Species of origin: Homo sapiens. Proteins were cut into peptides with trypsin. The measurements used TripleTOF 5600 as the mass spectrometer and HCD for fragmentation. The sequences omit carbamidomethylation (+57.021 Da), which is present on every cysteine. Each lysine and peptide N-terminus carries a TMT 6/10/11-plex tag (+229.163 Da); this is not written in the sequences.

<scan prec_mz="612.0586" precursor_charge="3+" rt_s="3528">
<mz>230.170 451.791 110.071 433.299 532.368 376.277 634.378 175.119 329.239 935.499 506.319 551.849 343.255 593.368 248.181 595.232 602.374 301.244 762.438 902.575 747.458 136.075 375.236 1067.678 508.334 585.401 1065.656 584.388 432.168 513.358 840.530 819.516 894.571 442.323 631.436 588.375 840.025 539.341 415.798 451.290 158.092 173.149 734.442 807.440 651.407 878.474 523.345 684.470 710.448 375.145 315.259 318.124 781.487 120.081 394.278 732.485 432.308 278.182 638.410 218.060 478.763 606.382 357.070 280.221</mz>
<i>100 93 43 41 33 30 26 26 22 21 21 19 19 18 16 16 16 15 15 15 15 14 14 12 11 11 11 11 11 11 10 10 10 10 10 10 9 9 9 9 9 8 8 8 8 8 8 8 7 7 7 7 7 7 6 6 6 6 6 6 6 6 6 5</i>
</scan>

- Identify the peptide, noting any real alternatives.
  KLSDISTVVGK
Assignment confidence: 0.98

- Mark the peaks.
  m/z 230.170: whole tag
m/z 376.277: y1
m/z 394.278: b3^2+
m/z 433.299: y2
m/z 451.791: b4^2+
m/z 508.334: b5^2+
m/z 532.368: y3
m/z 551.849: b6^2+
m/z 593.368: b7-H2O^2+
m/z 602.374: b7^2+
m/z 606.382: prec-NH3^3+
m/z 631.436: y4
m/z 732.485: y5
m/z 819.516: y6
m/z 902.575: b4
Apparently also in the isolation window: LYQQHGAGLFDVTR, 3+, precursor 612.00. Ions: y1 175.119, y3 375.236, b2 506.319, b3 634.378, b4 762.438, y7 807.440, y8 878.474, y9 935.499